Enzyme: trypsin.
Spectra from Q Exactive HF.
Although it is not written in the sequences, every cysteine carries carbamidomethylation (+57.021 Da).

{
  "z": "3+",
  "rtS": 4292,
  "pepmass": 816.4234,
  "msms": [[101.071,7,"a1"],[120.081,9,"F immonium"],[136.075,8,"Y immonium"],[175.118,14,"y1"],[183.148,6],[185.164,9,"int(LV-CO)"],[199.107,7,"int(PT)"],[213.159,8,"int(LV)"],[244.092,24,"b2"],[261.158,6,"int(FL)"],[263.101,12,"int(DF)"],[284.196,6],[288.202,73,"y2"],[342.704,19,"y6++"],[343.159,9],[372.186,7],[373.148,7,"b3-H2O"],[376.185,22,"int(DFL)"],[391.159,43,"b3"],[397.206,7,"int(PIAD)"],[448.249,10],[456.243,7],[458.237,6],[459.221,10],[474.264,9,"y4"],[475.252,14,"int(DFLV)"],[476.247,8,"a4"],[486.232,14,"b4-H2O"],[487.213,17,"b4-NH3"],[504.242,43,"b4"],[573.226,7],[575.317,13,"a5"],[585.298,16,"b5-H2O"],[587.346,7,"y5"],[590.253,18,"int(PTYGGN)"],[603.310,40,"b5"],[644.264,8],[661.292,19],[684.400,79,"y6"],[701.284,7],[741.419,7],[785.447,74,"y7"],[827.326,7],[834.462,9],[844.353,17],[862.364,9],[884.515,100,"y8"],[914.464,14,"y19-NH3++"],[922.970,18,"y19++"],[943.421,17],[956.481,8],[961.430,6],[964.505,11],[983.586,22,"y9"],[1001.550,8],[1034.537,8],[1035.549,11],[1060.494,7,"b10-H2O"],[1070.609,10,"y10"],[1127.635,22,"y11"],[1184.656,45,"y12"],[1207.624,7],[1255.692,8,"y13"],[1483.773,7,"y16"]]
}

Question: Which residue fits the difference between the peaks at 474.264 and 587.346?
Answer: The match is leucine or isoleucine (L/I): gap 113.082, residue mass 113.084.

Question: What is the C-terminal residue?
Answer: The residue is arginine (R).

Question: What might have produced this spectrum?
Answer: QDFLVPTYGGNAGGSVVTPIADIR
How sure: 99%

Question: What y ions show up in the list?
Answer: y1, y2, y4, y5, y6, y7, y8, y9, y10, y11, y12, y13, y16 and y19.

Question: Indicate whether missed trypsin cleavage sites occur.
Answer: No missed cleavages.